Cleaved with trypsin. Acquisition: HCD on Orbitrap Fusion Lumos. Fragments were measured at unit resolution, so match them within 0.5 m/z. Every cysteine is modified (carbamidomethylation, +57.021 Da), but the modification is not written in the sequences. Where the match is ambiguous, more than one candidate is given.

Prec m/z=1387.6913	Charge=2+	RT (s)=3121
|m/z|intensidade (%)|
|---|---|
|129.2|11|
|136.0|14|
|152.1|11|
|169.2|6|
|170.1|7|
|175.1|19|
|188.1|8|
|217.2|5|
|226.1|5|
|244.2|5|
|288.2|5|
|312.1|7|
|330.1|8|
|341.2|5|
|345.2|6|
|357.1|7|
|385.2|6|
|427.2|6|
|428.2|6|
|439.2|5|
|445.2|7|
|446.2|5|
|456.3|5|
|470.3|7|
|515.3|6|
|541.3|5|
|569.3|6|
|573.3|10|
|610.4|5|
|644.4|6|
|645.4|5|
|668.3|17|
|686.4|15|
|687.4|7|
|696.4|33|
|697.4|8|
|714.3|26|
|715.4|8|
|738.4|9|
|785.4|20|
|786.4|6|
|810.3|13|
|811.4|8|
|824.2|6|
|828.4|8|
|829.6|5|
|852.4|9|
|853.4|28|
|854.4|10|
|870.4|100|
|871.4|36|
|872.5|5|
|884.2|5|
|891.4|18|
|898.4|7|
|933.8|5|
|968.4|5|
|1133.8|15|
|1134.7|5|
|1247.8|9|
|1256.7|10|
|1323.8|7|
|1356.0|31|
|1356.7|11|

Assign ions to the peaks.
* 175.1 = y1+
* 515.3 = y4+
* 644.4 = y5+
* 870.4 = y7+
* 1256.7 = y11+
* 217.2 = b2+
* 330.1 = b3+
* 445.2 = b4+
* 573.3 = b5+
* 686.4 = b6+
* 785.4 = b7+
* 898.4 = b8+
* 852.4 = y7-H2O+
* 853.4 = y7-NH3+
* 312.1 = b3-H2O+
* 427.2 = b4-H2O+
* 428.2 = b4-NH3+
* 668.3 = b6-H2O+
* 687.4 = b6+ 13C
* 786.4 = b7+ 13C
* 854.4 = y7-NH3+ 13C
* 871.4 = y7+ 13C

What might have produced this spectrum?
#1 TDLDKLVIEM(ox)ETNGTIDPEEAIRR [confident, 99%]